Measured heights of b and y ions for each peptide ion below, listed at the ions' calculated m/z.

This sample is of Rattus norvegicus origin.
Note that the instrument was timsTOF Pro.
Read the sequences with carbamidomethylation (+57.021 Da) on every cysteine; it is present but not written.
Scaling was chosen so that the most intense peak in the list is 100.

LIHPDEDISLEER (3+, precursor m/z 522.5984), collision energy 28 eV
304.162	24	y2
353.182	20	b6²⁺
364.234	26	b3
410.695	58	b7²⁺
433.204	45	y3
546.288	35	y4
633.320	60	y5
670.310	29	y11²⁺
705.357	22	b6
746.404	11	y6
820.384	100	b7
933.468	27	b8

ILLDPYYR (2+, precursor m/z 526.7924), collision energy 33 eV
501.246	9	y3
598.298	100	y4
713.325	42	y5
826.409	20	y6
939.493	18	y7

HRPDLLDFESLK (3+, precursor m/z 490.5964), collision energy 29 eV
260.197	12	y2
294.167	47	b2
347.229	60	y3
424.225	100	b7²⁺
476.271	73	y4
506.247	76	b4
619.331	52	b5
623.340	45	y5
732.415	22	b6
738.367	81	y6
847.442	26	b7

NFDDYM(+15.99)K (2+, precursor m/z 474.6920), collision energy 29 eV
262.119	70	b2
294.148	42	y2
457.212	46	y3
572.238	77	y4
687.265	100	y5
834.334	63	y6